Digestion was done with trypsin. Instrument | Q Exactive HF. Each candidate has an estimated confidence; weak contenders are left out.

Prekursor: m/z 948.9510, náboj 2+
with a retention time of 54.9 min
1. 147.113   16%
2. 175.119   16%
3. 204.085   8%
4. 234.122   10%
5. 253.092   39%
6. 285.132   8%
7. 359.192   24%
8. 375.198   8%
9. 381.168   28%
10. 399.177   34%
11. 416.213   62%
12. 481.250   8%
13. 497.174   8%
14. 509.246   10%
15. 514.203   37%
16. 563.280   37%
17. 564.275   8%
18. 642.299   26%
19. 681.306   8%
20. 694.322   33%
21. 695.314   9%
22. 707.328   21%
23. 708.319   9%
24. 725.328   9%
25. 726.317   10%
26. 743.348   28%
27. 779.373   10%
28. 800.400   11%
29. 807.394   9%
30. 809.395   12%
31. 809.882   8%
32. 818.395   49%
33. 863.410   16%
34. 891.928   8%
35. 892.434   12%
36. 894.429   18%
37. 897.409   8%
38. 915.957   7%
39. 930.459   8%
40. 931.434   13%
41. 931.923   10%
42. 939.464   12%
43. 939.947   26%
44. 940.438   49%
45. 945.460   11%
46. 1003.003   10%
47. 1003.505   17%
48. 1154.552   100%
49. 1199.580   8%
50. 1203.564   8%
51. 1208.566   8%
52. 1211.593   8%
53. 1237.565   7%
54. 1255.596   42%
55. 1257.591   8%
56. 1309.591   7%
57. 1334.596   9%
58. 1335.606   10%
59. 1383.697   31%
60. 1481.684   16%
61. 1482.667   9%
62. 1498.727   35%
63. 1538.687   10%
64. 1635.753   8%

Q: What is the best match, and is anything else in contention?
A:
1) NFHDKTPYSIMFGPDK (prob. 99%)

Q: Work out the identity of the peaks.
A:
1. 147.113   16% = y1
2. 175.119   16% = n/a
3. 204.085   8% = n/a
4. 234.122   10% = a2
5. 253.092   39% = internal HD
6. 285.132   8% = internal FH
7. 359.192   24% = y3
8. 375.198   8% = n/a
9. 381.168   28% = b3-H2O
10. 399.177   34% = b3
11. 416.213   62% = y4
12. 481.250   8% = n/a
13. 497.174   8% = b4-NH3
14. 509.246   10% = n/a
15. 514.203   37% = b4
16. 563.280   37% = y5
17. 564.275   8% = n/a
18. 642.299   26% = b5
19. 681.306   8% = n/a
20. 694.322   33% = y6
21. 695.314   9% = n/a
22. 707.328   21% = n/a
23. 708.319   9% = n/a
24. 725.328   9% = b6-H2O
25. 726.317   10% = b6-NH3
26. 743.348   28% = b6
27. 779.373   10% = n/a
28. 800.400   11% = n/a
29. 807.394   9% = n/a
30. 809.395   12% = n/a
31. 809.882   8% = n/a
32. 818.395   49% = n/a
33. 863.410   16% = n/a
34. 891.928   8% = y15^2+
35. 892.434   12% = y15^2+ M+1
36. 894.429   18% = y8
37. 897.409   8% = n/a
38. 915.957   7% = n/a
39. 930.459   8% = n/a
40. 931.434   13% = n/a
41. 931.923   10% = n/a
42. 939.464   12% = n/a
43. 939.947   26% = parent-H2O^2+
44. 940.438   49% = parent-NH3^2+
45. 945.460   11% = n/a
46. 1003.003   10% = n/a
47. 1003.505   17% = n/a
48. 1154.552   100% = y10
49. 1199.580   8% = n/a
50. 1203.564   8% = b10
51. 1208.566   8% = n/a
52. 1211.593   8% = n/a
53. 1237.565   7% = n/a
54. 1255.596   42% = y11
55. 1257.591   8% = n/a
56. 1309.591   7% = n/a
57. 1334.596   9% = n/a
58. 1335.606   10% = n/a
59. 1383.697   31% = y12
60. 1481.684   16% = b12
61. 1482.667   9% = n/a
62. 1498.727   35% = y13
63. 1538.687   10% = n/a
64. 1635.753   8% = b14

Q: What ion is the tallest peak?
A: It is y10 at m/z 1154.552: the last 10 residues (PYSIMFGPDK), charge 1+.

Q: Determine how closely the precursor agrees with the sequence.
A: The calculated m/z equals 948.9511; accordingly, the error equals -0.1 ppm.

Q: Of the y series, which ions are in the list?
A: y1, y3, y4, y5, y6, y8, y10, y11, y12, y13 and y15.